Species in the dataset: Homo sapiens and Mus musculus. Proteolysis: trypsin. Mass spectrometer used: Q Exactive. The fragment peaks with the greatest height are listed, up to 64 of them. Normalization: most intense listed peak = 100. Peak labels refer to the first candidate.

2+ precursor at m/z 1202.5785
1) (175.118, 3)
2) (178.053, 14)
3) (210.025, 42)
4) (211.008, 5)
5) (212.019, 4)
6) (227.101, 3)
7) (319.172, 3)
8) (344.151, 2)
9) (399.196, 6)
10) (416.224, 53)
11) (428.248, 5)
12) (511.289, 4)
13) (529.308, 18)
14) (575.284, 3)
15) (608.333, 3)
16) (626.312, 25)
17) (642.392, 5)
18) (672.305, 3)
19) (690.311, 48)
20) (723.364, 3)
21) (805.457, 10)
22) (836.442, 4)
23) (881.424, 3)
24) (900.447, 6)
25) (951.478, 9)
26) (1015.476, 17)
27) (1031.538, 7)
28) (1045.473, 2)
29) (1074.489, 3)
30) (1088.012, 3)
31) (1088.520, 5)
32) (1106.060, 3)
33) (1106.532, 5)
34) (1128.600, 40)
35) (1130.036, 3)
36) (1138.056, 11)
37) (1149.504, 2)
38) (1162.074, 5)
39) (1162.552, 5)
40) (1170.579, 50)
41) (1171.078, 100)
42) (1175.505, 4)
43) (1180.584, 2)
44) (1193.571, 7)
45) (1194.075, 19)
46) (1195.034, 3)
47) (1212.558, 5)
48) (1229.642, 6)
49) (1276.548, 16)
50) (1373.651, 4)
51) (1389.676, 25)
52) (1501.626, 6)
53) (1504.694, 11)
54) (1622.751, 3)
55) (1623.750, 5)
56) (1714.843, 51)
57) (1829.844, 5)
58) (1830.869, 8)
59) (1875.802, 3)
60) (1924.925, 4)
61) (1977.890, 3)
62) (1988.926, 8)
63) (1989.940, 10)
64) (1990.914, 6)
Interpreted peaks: 175.118: y1; 227.101: int PE; 319.172: y3; 399.196: y4-17; 416.224: y4; 428.248: b4; 511.289: b5-64; 529.308: y5; 575.284: b5; 626.312: b6-64; 642.392: y6; 672.305: b6-18; 690.311: b6; 723.364: b7-64; 805.457: y7; 836.442: b8-64; 900.447: b8; 951.478: b9-64; 1015.476: b9; 1128.600: y10; 1170.579: precursor-64^2; 1171.078: precursor-64^2 M+1; 1175.505: b10; 1193.571: precursor-18^2; 1194.075: precursor-18^2 M+1; 1212.558: b11-64; 1229.642: y11; 1276.548: b11; 1389.676: y12; 1504.694: y13; 1714.843: y15; 1924.925: b17-64; 1988.926: b17; 1989.940: b17 M+1
Potential peptides:
1. KGLEM[Oxidation]DPIDC[Carbamidomethyl]TPPEYILPGSR (0.99)
PTMs: oxidation on M5 and carbamidomethylation on C10
Formula: C104H166N26O35S2
Error: -1.1 ppm
Intensity explained: 77%
Bond coverage: 13 of 20
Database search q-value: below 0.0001